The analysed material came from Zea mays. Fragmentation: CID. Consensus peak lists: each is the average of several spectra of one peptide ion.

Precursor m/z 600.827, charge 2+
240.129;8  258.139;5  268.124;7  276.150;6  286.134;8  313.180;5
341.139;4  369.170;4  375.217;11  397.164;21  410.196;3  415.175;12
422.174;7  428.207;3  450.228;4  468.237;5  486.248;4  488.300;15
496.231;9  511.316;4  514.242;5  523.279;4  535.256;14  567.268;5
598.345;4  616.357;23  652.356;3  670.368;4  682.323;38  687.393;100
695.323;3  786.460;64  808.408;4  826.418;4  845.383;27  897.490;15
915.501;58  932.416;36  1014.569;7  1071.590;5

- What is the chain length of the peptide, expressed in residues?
  11 amino acid residues.

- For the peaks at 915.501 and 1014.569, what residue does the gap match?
  Gap 99.068: valine (V), residue mass 99.068.

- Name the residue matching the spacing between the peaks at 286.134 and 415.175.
  Between the peaks lies a gap of 129.041, matching glutamate (E), for which the residue mass is 129.043.

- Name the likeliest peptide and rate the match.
  EGVEVAQLVEK (99%)

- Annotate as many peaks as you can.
  276.150 is y2, 375.217 is y3, 488.300 is y4, 616.357 is y5, 687.393 is y6, 786.460 is y7, 915.501 is y8, 1014.569 is y9, 1071.590 is y10, 286.134 is b3, 415.175 is b4, 514.242 is b5, 826.418 is b8, 598.345 is y5-H2O, 670.368 is y6-NH3, 897.490 is y8-H2O, 268.124 is b3-H2O, 397.164 is b4-H2O, 496.231 is b5-H2O, 567.268 is b6-H2O, 695.323 is b7-H2O, 808.408 is b8-H2O, 258.139 is a3, 486.248 is a5, 313.180 is internal-AQL, 428.207 is internal-EVAQ

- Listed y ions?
  y2, y3, y4, y5, y6, y7, y8, y9 and y10.

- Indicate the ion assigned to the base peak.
  The signal at m/z 687.393 is annotated y6: the last 6 residues (AQLVEK), charge 1+.

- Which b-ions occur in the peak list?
  b3, b4, b5 and b8.

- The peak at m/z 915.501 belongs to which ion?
  m/z 915.501 is y8: the last 8 residues (EVAQLVEK), charge 1+.